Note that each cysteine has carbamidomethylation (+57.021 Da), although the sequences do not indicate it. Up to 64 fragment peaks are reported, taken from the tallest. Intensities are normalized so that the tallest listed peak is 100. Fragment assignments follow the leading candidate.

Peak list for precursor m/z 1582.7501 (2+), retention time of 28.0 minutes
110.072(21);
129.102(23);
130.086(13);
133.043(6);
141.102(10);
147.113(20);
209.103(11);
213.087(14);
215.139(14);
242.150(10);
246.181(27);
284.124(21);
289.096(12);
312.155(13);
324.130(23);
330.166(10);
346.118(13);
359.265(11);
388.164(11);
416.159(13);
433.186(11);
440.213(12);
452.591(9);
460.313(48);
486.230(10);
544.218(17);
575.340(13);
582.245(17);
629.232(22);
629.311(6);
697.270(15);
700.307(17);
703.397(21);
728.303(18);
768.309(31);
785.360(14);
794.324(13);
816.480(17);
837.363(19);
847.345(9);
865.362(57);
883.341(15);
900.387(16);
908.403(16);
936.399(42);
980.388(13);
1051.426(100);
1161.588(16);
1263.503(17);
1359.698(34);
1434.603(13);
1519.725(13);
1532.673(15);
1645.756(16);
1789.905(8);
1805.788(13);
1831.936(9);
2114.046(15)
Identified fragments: 110.072: immonium H, 129.102: y1-H2O, 130.086: y1-NH3, 133.043: immonium C(cam), 141.102: a2, 147.113: y1, 209.103: HA internal, 213.087: PD internal, 215.139: TL internal, 242.150: QL internal, 246.181: y2, 284.124: b3, 289.096: CQ internal, 312.155: DTL-H2O internal, 324.130: HAD internal, 330.166: DTL internal, 346.118: GCQ internal, 359.265: y3, 416.159: CPTG internal, 460.313: y4, 544.218: PTGCQ internal, 575.340: y5, 629.232: b7, 700.307: a8, 703.397: y6, 728.303: b8, 816.480: y7, 837.363: a9, 847.345: b9-H2O, 865.362: b9, 908.403: a10, 936.399: b10, 1051.426: b11, 1161.588: y10, 1263.503: b13, 1359.698: y12, 1519.725: y13, 1532.673: b16, 1645.756: b17, 1805.788: b18, 2114.046: y19
Plausible peptides:
#1 APDAGGCVHADPDLGVLCPTGCQLQDTLVK, 0.99
Mods: only the fixed ones; Monoisotopic mass: 3163.4737 Da; Error: +3.8 ppm; Explained intensity: 79%; Cleavages seen: 18 of 29; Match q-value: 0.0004; From protein: Fibrinogen beta chain (FGB, F6PH38); Position in protein: 93-122; Protein's organism: Equus caballus

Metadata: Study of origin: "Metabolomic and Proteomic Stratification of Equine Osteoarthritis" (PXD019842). The material is from Equus caballus. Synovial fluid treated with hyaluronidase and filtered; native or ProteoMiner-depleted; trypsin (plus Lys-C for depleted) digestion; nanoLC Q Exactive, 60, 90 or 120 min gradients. Recorded for this sample: material: synovial fluid; extract: ProteoMiner depleted. The proteins underwent trypsin digestion. Data acquired on Q Exactive.